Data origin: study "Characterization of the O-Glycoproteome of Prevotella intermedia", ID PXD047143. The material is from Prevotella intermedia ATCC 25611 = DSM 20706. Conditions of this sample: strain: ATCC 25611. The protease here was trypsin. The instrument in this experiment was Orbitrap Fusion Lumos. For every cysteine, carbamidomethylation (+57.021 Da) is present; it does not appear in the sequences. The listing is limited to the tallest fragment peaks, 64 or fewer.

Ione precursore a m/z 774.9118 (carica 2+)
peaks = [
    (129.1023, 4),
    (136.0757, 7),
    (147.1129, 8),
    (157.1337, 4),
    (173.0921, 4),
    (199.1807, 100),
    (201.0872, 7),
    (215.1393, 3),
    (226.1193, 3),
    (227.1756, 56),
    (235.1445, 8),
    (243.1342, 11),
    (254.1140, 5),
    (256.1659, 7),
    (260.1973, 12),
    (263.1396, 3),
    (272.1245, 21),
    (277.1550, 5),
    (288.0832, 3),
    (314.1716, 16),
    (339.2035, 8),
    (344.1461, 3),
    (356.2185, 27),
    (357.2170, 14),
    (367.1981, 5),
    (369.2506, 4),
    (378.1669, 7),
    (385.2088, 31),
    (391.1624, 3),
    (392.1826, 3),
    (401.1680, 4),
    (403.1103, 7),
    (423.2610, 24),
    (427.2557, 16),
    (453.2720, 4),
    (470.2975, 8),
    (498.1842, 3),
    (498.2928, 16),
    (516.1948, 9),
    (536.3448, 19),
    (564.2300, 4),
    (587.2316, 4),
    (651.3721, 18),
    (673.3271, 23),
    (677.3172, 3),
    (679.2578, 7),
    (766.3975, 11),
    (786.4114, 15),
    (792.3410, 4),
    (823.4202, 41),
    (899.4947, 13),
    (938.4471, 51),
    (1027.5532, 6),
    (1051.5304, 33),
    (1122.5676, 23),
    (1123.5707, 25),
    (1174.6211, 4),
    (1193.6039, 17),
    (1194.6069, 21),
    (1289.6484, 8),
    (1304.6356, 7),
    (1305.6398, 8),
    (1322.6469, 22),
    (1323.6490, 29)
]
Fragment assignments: 129.1023 = y1-H2O, 136.0757 = immonium Y, 147.1129 = y1, 173.0921 = int(EA-CO), 199.1807 = a2, 201.0872 = int(EA), 215.1393 = int(IE-CO), 227.1756 = b2, 243.1342 = int(IE), 254.1140 = int(EAA-H2O), 256.1659 = int(AAI), 260.1973 = y2, 272.1245 = int(EAA), 277.1550 = int(IY), 288.0832 = int(DGN[Deamidated]), 314.1716 = int(IEA), 344.1461 = int(N[Deamidated]DI), 356.2185 = b3, 385.2088 = int(IEAA), 392.1826 = int(DIY), 401.1680 = int(IDGN[Deamidated]), 403.1103 = int(DGN[Deamidated]D), 423.2610 = y3, 427.2557 = b4, 470.2975 = a5, 498.2928 = b5, 536.3448 = y4, 651.3721 = y5, 766.3975 = y6, 823.4202 = y7, 938.4471 = y8, 1051.5304 = y9, 1122.5676 = y10, 1123.5707 = y10+i, 1193.6039 = y11, 1194.6069 = y11+i, 1304.6356 = y12-H2O, 1305.6398 = y12-H2O+i, 1322.6469 = y12, 1323.6490 = y12+i
Peptide: IIEAAIDGN[Deamidated]DIYLK
Estimated probability: 50%
Could also be: IIEAALDGN[Deamidated]DIYLK (prob. 50%)
The sequence fits with Ile and with Leu.
Precursor neutral mass: 1547.809 Da